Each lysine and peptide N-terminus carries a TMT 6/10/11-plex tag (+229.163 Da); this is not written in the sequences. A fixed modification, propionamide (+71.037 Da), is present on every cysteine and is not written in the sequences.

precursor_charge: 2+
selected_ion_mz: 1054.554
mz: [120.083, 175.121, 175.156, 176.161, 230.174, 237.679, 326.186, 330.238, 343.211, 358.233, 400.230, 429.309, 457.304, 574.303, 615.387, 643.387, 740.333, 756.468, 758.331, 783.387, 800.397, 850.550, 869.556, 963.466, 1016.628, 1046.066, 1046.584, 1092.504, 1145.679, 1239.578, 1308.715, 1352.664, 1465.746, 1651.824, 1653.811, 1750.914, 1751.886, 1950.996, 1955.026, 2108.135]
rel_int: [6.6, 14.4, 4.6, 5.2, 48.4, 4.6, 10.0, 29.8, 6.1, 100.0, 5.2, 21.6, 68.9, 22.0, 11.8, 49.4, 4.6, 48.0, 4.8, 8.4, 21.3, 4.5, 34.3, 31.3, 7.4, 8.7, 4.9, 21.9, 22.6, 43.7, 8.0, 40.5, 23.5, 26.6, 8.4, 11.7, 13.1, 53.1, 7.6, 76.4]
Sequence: QVWLLFEYPESSGPAR (almost certain, 99%)
Calculated monoisotopic mass: 2107.0941 Da; Intensity explained: 88%; Backbone bonds with an ion: 12 of 15; Precursor neutral mass: 2107.093 Da
Fragment assignments: 120.083 (F immonium), 175.121 (y1), 230.174 (whole tag), 326.186 (y3-NH3), 330.238 (a1), 343.211 (y3), 358.233 (b1), 400.230 (y4), 429.309 (a2), 457.304 (b2), 574.303 (y6), 615.387 (a3), 643.387 (b3), 756.468 (b4), 783.387 (y8-NH3), 800.397 (y8), 869.556 (b5), 963.466 (y9), 1016.628 (b6), 1046.066 (precursor-NH3(2+)), 1092.504 (y10), 1145.679 (b7), 1239.578 (y11), 1308.715 (b8), 1352.664 (y12), 1465.746 (y13), 1651.824 (y14), 1750.914 (y15), 2108.135 (precursor)

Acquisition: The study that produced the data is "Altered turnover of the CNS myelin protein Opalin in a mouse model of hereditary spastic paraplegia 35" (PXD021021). The origin of the sample is Mus musculus. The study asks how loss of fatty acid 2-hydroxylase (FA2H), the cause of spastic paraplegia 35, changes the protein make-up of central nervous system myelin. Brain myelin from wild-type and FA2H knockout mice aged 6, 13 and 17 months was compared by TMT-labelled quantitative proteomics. Experimental condition: material: brain myelin; mixed conditions: wild type and FA2H knockout at 6, 13 and 17 months. Proteins were subjected to digestion with trypsin. Spectra from LTQ Orbitrap Velos. Fragments with a clear isotope pattern were recalculated as singly charged ions.